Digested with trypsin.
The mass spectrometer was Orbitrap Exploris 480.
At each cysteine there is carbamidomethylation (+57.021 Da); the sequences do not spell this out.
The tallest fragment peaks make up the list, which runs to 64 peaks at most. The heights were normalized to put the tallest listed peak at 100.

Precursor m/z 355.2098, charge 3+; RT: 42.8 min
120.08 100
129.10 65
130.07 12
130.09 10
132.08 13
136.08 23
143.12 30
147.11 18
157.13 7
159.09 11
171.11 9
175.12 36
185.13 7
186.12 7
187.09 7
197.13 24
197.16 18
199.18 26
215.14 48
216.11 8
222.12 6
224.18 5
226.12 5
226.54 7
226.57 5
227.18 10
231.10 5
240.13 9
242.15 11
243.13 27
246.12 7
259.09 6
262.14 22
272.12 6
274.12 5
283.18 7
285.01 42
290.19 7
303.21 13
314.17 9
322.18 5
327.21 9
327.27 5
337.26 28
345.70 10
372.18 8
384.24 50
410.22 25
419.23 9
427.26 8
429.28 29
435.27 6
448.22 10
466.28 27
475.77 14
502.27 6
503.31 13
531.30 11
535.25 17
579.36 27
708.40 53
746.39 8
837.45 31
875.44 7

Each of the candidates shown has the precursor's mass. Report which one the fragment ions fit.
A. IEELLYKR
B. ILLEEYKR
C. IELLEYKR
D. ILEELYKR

Option D: ILEELYKR. A count of matched b and y ions gives 8 for A, 7 for B, 6 for C and 10 for D.

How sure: almost certain
Fragment annotation:
136.08  imm Y
175.12  y1
199.18  a2
227.18  b2
290.19  y4²⁺
303.21  y2
345.70  y5-H2O²⁺
372.18  internal-LEE
410.22  y6-H2O²⁺
419.23  y6²⁺
466.28  y3
475.77  y7²⁺
579.36  y4
708.40  y5
837.45  y6